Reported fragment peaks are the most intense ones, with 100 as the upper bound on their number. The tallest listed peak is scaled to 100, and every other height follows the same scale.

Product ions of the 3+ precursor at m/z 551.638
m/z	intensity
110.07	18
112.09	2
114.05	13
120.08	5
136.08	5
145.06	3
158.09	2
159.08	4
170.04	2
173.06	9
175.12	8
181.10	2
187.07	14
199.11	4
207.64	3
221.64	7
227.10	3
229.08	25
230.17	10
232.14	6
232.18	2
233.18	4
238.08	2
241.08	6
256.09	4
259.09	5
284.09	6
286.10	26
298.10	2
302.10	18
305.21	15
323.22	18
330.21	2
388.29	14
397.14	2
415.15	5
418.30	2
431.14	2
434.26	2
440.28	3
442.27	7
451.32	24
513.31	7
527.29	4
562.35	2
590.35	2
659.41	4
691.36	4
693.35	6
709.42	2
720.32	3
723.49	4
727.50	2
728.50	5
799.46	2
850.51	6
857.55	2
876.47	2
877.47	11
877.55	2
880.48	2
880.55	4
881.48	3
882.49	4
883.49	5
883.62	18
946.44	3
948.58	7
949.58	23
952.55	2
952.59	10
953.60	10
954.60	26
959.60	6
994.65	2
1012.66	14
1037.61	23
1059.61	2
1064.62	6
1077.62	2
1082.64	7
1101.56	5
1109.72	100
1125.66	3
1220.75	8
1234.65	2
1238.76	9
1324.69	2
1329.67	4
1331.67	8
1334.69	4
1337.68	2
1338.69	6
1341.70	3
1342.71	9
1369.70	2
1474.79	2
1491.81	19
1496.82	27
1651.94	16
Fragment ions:
b(1)+: 114.05
b(2)+: 229.08
internal-DGE-H2O: 284.09
b(3)+: 286.10
internal-DGE: 302.10
cleaved tag: 305.21
b(4)-H2O+: 397.14
b(4)+: 415.15
internal-DGEE: 431.14
y(1)+: 451.32
internal-PEK(tmtpro): 659.41
y(2)+: 883.62
y(3)-H2O+: 994.65
y(3)+: 1012.66
y(4)+: 1109.72
y(5)-H2O+: 1220.75
y(5)+: 1238.76
Candidate sequences: {"(ac)-ADGEEPEK(tmtpro)K(tmtpro)": "99%"}
Elemental formula: C59[13C]14H119N13[15N]4O25 | Explained intensity: 37% | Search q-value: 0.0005 | Species: Rattus norvegicus | Neutral mass: 1651.892 Da
Probable second peptide in the scan: (tmtpro)-LC(cam)DK(tmtpro)PASPR/3 at m/z 551.32, with y(1)+ 175.12, y(5)+ 527.29, b(3)+ 693.35, y(6)+ 959.60, b(4)+ 1125.66, y(8)+ 1234.65

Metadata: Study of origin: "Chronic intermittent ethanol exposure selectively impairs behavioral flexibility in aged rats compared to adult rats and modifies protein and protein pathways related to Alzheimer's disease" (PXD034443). organism=Rattus norvegicus. enzyme=trypsin. What were the spectra measured on? Q Exactive HF.